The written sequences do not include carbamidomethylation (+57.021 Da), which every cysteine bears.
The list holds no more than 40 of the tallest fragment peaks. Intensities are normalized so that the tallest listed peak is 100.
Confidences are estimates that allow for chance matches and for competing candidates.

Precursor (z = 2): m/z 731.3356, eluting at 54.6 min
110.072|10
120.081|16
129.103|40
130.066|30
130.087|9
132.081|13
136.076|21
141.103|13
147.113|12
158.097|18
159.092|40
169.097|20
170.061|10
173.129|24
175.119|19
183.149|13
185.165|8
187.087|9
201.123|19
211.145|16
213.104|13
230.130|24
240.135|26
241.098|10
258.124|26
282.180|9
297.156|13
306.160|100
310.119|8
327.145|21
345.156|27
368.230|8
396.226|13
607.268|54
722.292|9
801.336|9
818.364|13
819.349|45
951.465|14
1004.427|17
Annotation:
* 175.119 = y1
* 306.160 = y2
* 607.268 = y4
* 722.292 = y5
* 819.349 = y6
* 1004.427 = y8
* 258.124 = b2
* 345.156 = b3
* 801.336 = y6-H2O
* 327.145 = b3-H2O
* 230.130 = a2
* 173.129 = internal-SL-CO
* 201.123 = internal-SL
* 396.226 = internal-LGQP
* 159.092 = imm. W
First choice: WASLGQPN(+0.98)WDMR, 0.99
Elemental formula: C65H92N18O19S | Calculated mass: 1460.6507 Da | Precursor error: +4.1 ppm | Share of listed intensity explained: 55% | Source protein: Leucine-rich alpha-2-glycoprotein (LRG1, P02750) | Residues: 280-291 | Taxon: Homo sapiens | Order taken from the database: W1-A2, G5-Q6, W9-D10

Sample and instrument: Sample organism: Homo sapiens. The method of fragmentation was HCD.